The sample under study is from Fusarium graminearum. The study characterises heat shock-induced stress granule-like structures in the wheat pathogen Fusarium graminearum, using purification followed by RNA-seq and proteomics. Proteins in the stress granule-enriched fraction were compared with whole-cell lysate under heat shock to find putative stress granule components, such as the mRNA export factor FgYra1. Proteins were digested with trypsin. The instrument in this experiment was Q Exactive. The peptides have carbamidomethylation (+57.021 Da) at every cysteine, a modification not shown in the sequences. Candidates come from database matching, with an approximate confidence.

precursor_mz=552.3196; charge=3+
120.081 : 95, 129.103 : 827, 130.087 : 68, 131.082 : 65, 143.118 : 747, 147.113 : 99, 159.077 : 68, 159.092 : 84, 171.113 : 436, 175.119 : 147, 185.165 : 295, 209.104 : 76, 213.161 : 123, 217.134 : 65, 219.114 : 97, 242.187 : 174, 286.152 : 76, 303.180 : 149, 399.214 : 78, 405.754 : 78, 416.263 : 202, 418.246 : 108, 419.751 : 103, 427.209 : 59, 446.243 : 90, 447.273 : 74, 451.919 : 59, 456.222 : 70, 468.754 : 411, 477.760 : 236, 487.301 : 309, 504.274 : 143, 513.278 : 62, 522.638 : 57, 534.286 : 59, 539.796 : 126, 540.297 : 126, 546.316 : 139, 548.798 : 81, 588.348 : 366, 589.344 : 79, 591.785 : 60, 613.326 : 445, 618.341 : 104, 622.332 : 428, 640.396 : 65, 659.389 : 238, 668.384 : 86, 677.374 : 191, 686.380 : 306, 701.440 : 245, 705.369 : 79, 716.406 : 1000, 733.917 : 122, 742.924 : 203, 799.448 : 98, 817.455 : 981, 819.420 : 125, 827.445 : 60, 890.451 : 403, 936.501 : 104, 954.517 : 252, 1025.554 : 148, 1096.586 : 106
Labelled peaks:
120.081: immonium F
131.082: internal TG-CO
143.118: a2
159.077: internal TG
171.113: b2
175.119: y1
209.104: internal AH
219.114: internal FA
242.187: internal LK
286.152: y3-NH3
303.180: y3
416.263: y4
418.246: internal KFAA
419.751: b8^2
427.209: internal FAAH
468.754: y10-H2O^2
477.760: y10^2
487.301: y5
504.274: y11-H2O^2
513.278: y11^2
539.796: y12-H2O^2
540.297: y12-H2O^2 isotope
546.316: p-H2O^3
548.798: y12^2
588.348: y6
613.326: y13-H2O^2
622.332: y13^2
659.389: y7
668.384: b14-NH3^2
677.374: y14-H2O^2
686.380: y14^2
701.440: b7
716.406: y8
733.917: y15-H2O^2
742.924: y15^2
799.448: y9-H2O
817.455: y9
936.501: y10-H2O
954.517: y10
1025.554: y11
1096.586: y12
Putative IDs:
1) AVLKFAAHTGATAIAGR | secure
Molecular formula: C74H123N23O20; Calculated mass: 1653.9315 Da; Intensity explained: 75%; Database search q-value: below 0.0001; Protein match: Small ribosomal subunit protein uS2 (RPS0, A0A2H3HG08); Position in protein: 88-104; Organism: Gibberella zeae; Precursor neutral mass: 1653.937 Da; Order taken from the database: A1-V2, A15-G16
Looks chimeric with: LVANSMLAQR, charge 2, m/z 551.80; its peaks: b2 213.161, y5 618.341, y6 705.369, y7 819.420, y8 890.451